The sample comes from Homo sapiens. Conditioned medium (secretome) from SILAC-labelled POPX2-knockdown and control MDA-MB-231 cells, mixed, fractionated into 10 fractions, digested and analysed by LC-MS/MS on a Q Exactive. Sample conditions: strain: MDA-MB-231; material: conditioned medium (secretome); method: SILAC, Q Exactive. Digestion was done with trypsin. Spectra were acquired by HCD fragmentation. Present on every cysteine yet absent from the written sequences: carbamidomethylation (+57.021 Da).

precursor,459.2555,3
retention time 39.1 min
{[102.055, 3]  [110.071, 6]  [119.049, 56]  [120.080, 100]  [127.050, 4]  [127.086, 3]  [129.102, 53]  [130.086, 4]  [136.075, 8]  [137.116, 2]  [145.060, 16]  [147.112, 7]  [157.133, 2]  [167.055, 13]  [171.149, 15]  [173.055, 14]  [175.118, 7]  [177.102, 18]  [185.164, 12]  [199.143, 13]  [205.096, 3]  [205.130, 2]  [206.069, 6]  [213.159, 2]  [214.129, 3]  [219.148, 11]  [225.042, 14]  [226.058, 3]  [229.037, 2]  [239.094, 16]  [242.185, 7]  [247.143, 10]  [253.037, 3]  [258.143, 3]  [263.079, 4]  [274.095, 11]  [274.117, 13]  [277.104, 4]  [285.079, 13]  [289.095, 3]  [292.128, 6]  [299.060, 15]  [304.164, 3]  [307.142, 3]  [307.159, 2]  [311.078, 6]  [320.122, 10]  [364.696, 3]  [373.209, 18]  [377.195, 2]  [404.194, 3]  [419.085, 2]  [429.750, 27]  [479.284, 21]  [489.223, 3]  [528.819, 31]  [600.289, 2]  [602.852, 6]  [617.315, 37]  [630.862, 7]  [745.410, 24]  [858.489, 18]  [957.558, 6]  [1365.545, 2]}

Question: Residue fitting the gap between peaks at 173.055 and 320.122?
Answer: The gap amounts to 147.067; the matching residue is phenylalanine (F) at residue mass 147.068.

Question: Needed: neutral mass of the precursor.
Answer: 1374.745 Da. Working: subtract the proton mass 1.00728 from the m/z, then multiply by 3.

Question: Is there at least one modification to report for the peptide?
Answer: Yes, the peptide bears deamidation on N1.

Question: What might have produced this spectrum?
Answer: N[Deamidated]GFVVLKGRPCK
How sure: 0.99

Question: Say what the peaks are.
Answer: 120.080 [imm(F)], 129.102 [y1-H2O], 130.086 [y1-NH3], 145.060 [a2], 147.112 [y1], 171.149 [VV-CO internal], 173.055 [b2], 177.102 [GF-CO internal], 185.164 [VL-CO internal], 199.143 [VV internal], 205.096 [GF internal], 213.159 [VL internal], 214.129 [GR internal], 219.148 [FV-CO internal], 242.185 [LK internal], 247.143 [FV internal], 292.128 [a3], 304.164 [GFV internal], 307.142 [y2], 320.122 [b3], 364.696 [y6-NH3++], 373.209 [y6++], 404.194 [y3], 429.750 [y7++], 479.284 [y8++], 528.819 [y9++], 600.289 [y5-NH3], 617.315 [y5], 630.862 [y11++], 745.410 [y6], 858.489 [y7], 957.558 [y8]

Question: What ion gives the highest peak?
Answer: Ion: imm(F). m/z: 120.080. Corresponds to the immonium ion of phenylalanine.

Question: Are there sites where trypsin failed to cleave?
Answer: 1, after K7.